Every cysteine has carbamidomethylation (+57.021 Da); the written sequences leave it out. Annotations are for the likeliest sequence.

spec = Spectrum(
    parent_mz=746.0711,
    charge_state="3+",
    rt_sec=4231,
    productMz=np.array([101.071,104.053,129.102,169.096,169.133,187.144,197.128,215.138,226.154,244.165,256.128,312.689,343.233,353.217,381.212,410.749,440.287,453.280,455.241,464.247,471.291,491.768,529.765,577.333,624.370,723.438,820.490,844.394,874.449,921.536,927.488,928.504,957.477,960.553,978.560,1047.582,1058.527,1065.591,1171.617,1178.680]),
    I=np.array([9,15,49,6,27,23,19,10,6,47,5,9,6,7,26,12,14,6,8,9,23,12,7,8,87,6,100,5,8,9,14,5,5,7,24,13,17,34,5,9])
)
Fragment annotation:
244.17 → y2 +PK
440.29 → y4 +PV
624.37 → y6 +PS
312.69 → y6^2
723.44 → y7 +V
820.49 → y8 +P
410.75 → y8^2
921.54 → y9 +T
978.56 → y10 +G
1065.59 → y11 +S
1178.68 → y12 +L
215.14 → b2 +TL
343.23 → b3 +K
471.29 → b4 +Q
927.49 → b10
464.25 → b10^2
1058.53 → b11 +M
529.77 → b11^2
1171.62 → b12 +L
129.10 → y1-18
226.15 → y2-18
353.22 → y7-18^2
960.55 → y10-18
1047.58 → y11-18
874.45 → y19-18^2
197.13 → b2-18
453.28 → b4-18
455.24 → b10-18^2
187.14 → a2
169.10 → int(PA)
256.13 → int(PAS)
381.21 → int(PVPS)
577.33 → int(PVPSPV)
101.07 → Q immonium
104.05 → M immonium
Suggested sequence: TLKQPASGSGMLSGTPVPSPVPK (0.99)
Formula: C98H166N26O31S | Calculated mass: 2235.1933 Da | Precursor error: -0.8 ppm | From protein: NECAP PHear domain-containing protein (AXG93_4225s1270, A0A176WTF1) | Location: 172-194 | Protein's organism: Marchantia polymorpha

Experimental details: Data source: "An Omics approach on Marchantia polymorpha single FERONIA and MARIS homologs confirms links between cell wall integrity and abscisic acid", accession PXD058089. Biological source: Marchantia polymorpha. Sample details: run type: fraction series; material: thallus with rhizoids; pooled conditions: Tak-1, Tak-2, Mpfer-1, Mpmri-1; extract: strong cation exchange fractionation; fraction: SCX fraction 8. The enzyme used for digestion was trypsin. Acquisition details: instrument Q Exactive Plus, fragmentation HCD.